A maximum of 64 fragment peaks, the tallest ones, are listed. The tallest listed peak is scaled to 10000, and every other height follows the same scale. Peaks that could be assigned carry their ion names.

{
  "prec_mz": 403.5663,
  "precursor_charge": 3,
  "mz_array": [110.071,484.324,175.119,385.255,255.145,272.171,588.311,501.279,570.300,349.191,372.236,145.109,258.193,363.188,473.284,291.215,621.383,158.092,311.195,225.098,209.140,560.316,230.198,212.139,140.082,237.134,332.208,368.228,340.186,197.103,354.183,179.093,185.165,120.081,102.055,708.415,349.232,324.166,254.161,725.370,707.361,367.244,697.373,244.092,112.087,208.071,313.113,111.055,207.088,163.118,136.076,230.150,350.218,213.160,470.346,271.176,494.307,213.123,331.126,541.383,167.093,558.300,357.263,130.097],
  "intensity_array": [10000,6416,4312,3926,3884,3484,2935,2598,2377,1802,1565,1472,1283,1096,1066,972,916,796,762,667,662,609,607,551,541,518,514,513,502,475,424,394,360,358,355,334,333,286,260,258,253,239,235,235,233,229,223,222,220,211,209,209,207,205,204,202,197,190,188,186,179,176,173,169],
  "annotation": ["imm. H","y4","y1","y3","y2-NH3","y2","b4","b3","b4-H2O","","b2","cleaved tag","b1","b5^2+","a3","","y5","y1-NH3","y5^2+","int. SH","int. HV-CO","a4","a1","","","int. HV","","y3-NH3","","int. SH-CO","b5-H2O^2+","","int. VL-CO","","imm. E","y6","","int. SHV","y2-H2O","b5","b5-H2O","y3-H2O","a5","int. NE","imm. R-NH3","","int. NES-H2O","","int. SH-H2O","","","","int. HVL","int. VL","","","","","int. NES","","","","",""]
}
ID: (itraq4)-LNESHVLPR (99%)
Modifications: an iTRAQ 4-plex tag on the N-terminus | Calculated mass: 1207.6795 Da | Precursor error: -2.0 ppm | Share of listed intensity explained: 87% | Bond coverage: 8 of 8 | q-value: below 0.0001 | From protein: Septin-9 (Septin12, A0A2R8VJU7) | Taxon: Mus musculus | Neutral mass: 1207.677 Da | Order not fixed by the main ion series: none

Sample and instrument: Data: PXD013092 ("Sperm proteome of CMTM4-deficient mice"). The sample is from Mus musculus. Conditions of this sample: material: sperm; itraq mix: Cmtm4 knockout and wild type. Protease: trypsin. Instrument: Q Exactive.